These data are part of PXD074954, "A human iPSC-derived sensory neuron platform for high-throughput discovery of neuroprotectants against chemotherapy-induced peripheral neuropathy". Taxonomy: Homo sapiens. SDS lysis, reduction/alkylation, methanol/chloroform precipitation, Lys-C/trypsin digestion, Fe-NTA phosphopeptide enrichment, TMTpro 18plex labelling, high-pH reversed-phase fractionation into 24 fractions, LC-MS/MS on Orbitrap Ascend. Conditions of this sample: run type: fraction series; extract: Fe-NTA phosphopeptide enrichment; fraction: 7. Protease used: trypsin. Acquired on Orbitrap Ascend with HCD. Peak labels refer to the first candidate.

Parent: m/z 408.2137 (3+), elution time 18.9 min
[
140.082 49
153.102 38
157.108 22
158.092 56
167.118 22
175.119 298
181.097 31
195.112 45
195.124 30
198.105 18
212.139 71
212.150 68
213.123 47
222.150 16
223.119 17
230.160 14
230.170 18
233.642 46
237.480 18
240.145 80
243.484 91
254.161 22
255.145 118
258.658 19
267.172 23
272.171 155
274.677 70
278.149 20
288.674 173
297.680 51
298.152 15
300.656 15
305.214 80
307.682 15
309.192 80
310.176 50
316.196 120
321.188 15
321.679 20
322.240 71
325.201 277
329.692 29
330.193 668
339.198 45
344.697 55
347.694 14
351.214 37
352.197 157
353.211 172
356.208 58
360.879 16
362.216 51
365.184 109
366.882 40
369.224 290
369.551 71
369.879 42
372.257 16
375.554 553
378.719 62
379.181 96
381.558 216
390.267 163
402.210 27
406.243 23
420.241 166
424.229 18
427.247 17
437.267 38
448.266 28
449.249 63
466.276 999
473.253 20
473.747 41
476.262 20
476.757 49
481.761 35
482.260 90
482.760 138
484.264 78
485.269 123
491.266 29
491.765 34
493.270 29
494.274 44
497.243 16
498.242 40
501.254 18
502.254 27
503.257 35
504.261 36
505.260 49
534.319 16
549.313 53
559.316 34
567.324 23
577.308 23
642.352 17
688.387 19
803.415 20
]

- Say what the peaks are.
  {"175.119": "y1 +R", "272.171": "y2 +P", "369.224": "y3 +P", "466.276": "y4 +P", "233.642": "y4^2", "420.241": "b1 +[+304.2071]-D", "288.674": "b2^2 +R", "379.181": "b3^2 +T[+79.9663]", "157.108": "y1-H2O", "158.092": "y1-NH3", "254.161": "y2-H2O", "255.145": "y2-NH3", "351.214": "y3-H2O", "352.197": "y3-NH3", "448.266": "y4-H2O", "449.249": "y4-NH3", "549.313": "y5-H3PO4", "353.211": "y6-H3PO4^2", "559.316": "b2-NH3", "330.193": "b3-H3PO4^2", "378.719": "b4-H3PO4^2", "427.247": "b5-H3PO4^2", "375.554": "parent-H3PO4^3", "402.210": "parent-H2O^3", "167.118": "int. PP-CO", "195.112": "int. PP", "305.214": "tag ion"}

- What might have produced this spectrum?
  [+304.2071]-DRT[+79.9663]PPPR
Conf.: 0.99

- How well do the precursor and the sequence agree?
  The deviation from the calculated m/z of 408.2137 is +0.1 ppm.

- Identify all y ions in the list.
  y1, y2, y3 and y4.

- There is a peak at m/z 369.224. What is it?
  m/z 369.224 represents y3, namely the last 3 residues (PPR), charge 1+.